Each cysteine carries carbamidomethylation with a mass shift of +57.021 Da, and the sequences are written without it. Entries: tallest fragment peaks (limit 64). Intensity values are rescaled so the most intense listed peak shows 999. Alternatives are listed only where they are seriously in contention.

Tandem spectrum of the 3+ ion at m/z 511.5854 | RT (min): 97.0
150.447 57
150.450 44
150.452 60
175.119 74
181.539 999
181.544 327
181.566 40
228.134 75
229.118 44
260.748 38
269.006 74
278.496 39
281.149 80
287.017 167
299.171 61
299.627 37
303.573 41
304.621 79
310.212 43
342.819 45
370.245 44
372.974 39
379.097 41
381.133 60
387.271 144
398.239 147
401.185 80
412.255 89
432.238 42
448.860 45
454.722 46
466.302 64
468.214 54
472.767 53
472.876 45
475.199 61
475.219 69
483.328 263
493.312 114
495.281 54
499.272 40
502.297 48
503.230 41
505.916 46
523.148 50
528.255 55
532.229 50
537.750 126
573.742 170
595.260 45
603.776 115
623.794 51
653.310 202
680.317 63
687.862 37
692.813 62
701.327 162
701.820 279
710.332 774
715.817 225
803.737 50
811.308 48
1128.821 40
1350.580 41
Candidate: INVNEIFYDLVR, carrying a calcium ion in place of two protons (+37.947 Da) at an undetermined site
How sure: strong, 90%
Other possibilities: none
Annotation: 175.119 y1 | 387.271 y3 | 502.297 y4 | 603.776 y9++ | 653.310 y10++ | 710.332 y11++ | 228.134 b2 | 370.245 y3-NH3 | 537.750 y8-H2O++ | 595.260 y9-NH3++ | 701.327 y11-H2O++ | 701.820 y11-NH3++

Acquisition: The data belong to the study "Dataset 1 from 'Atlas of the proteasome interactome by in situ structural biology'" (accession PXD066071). The specimen is from Homo sapiens. Experimental condition: treatment: in situ SDA crosslinking with UV; fraction: SEC fraction 9. Digestion protease: trypsin. The instrument in this experiment was Orbitrap Eclipse.